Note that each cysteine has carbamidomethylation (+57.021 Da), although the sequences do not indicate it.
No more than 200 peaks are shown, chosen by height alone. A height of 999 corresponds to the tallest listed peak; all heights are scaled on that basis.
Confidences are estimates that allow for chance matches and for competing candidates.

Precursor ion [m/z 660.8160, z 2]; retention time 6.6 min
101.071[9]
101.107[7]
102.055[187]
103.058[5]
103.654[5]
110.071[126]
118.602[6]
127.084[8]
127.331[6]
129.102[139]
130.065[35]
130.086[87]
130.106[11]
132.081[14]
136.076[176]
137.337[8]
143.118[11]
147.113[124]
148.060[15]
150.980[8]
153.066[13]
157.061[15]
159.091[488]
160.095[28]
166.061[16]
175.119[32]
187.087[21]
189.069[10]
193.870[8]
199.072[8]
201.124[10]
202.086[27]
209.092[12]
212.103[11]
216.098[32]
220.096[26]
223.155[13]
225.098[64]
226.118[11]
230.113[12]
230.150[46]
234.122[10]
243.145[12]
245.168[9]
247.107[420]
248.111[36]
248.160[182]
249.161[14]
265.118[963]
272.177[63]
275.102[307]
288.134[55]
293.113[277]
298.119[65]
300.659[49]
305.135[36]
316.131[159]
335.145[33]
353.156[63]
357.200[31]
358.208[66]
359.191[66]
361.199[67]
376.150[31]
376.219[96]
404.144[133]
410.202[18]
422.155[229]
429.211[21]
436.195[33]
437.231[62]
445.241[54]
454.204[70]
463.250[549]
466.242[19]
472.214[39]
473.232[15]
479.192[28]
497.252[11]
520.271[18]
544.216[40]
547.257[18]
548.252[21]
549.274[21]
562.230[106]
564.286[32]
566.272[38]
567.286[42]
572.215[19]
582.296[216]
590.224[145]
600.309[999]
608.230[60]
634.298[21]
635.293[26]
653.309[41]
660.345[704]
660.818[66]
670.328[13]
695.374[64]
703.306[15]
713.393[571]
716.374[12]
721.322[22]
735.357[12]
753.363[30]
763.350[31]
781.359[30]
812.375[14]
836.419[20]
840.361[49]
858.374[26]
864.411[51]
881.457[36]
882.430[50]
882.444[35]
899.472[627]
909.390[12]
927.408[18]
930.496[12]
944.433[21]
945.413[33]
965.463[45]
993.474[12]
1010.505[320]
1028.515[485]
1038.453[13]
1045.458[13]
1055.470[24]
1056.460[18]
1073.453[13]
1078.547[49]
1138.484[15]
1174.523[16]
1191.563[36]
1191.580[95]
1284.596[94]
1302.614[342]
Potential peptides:
#1 EYEWIHSQTK - 0.99
Modified residues: none
Monoisotopic mass: 1319.6146 Da
Mass error: +2.1 ppm
Fragment ions: 600.31 y5; 265.12 a2; 899.47 y7; 713.39 y6; 463.25 y4; 159.09 imm. W; 1028.52 y8; 1010.51 y8-H2O; 275.10 b2-H2O; 293.11 b2; 422.16 b3; 582.30 y5-H2O; 102.06 a1; 248.16 y2; 136.08 imm. Y; 316.13 EW internal; 590.22 b4-H2O; 129.10 y1-H2O; 404.14 b3-H2O; 110.07 imm. H; 147.11 y1; 376.22 y3; 1191.58 y9; 130.09 y1-NH3; 454.20 HSQT internal; 359.19 y3-NH3; 660.82 precursor++; 358.21 y3-H2O; 298.12 EW-H2O internal; 225.10 HS internal; 353.16 HSQ internal; 437.23 WIH internal; 608.23 b4; 288.13 EW-CO internal; 445.24 y4-H2O; 840.36 b6-H2O; 300.66 y5++; 230.15 y2-H2O; 566.27 EWIH internal; 881.46 y7-H2O; 882.44 y7-NH3; 945.41 b7; 335.15 HSQ-H2O internal; 216.10 SQ internal; 357.20 y6++; 160.10 imm. W isotope; 479.19 YEW internal; 858.37 b6; 721.32 b5; 429.21 EWI internal; 466.24 IHSQ internal; 1174.52 b9; 703.31 b5-H2O; 249.16 y2 isotope; 230.11 QT internal; 212.10 QT-H2O internal; 130.11 y1-H2O isotope; 101.07 imm. Q; 101.11 imm. K; 103.06 a1 isotope

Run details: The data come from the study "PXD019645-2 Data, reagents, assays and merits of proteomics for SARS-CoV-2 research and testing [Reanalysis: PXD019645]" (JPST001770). Digestion enzyme: trypsin. Instrument for these spectra: Orbitrap Fusion Lumos.